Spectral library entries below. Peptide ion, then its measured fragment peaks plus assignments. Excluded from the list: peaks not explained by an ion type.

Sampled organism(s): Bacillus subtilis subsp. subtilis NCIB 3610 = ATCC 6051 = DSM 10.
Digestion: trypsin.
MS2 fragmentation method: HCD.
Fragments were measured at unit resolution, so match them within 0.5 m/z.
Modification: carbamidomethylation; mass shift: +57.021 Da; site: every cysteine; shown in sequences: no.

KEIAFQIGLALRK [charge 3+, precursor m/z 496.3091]
258.10  475 (b2)
295.20  1392 (b5^2)
329.41  2034 (y6^2)
359.27  1786 (b6^2)
371.18  651 (b3)
385.94  868 (y7^2)
416.27  1174 (y3)
425.13  869 (b4-17)
442.17  2148 (b4)
443.19  675 (b4 M+1)
487.22  4207 (y4)
488.28  682 (y4 M+1)
523.24  405 (y9^2)
558.93  598 (y10^2)
572.20  547 (b5-17)
589.19  2783 (b5)
590.33  777 (b5 M+1)
600.36  2077 (y5)
601.41  461 (y5 M+1)
615.52  1200 (y11^2)
657.38  10000 (y6)
658.39  2586 (y6 M+1)
680.02  1376 (y12^2)
717.28  3504 (b6)
718.37  1124 (b6 M+1)
770.43  2743 (y7)
771.44  901 (y7 M+1)
887.40  616 (b8)
888.35  401 (b8 M+1)
Conf.: high, 99%

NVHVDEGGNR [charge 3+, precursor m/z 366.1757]
289.15  5640 (y2)
328.12  1682 (y3-18 or y9^3)
333.21  733 (b3-18)
334.14  1672 (b3-17)
346.22  9419 (y3)
351.12  1782 (b3)
403.14  10000 (y4)
404.12  3271 (y4 M+1)
532.16  3423 (y5)
533.18  1096 (y5 M+1)
565.15  978 (b5)
647.17  1871 (y6)
746.26  1342 (y7)
Conf.: high, 99%

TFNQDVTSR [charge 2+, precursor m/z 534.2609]
221.17  10000 (a2)
231.15  240 (b2-18)
249.14  2087 (b2)
262.15  964 (y2)
363.14  2174 (b3 or y3)
445.19  406 (y4-17)
462.19  2003 (y4)
577.21  2681 (y5)
705.28  2030 (y6 or b6)
802.35  1570 (y7-17)
803.42  396 (y7-17 M+1)
819.31  7495 (y7)
820.36  2272 (y7 M+1)
Conf.: high, 99%

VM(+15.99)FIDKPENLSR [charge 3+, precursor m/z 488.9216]
229.13  706 (b2-18)
247.15  5144 (b2)
358.31  3089 (y6^2)
375.28  854 (y3)
422.18  1599 (y7^2)
472.14  1512 (y4-17)
479.70  1765 (y8^2 or b8-18^2)
536.48  2635 (y9^2)
609.95  7185 (y10^2)
618.18  1003 (y5)
683.53  2974 (y11^2)
715.30  10000 (y6)
716.39  2478 (y6 M+1)
843.39  1558 (y7)
958.44  2750 (y8)
959.44  1257 (y8 M+1)
Conf.: high, 99%

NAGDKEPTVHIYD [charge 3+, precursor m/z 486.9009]
297.14  3954 (y2)
358.28  7483 (b4)
410.14  2486 (y3)
478.14  5926 (y8-18^2)
547.25  10000 (y4)
548.22  3524 (y4 M+1)
615.38  1762 (b6)
844.40  4609 (y7)
Conf.: high, 99%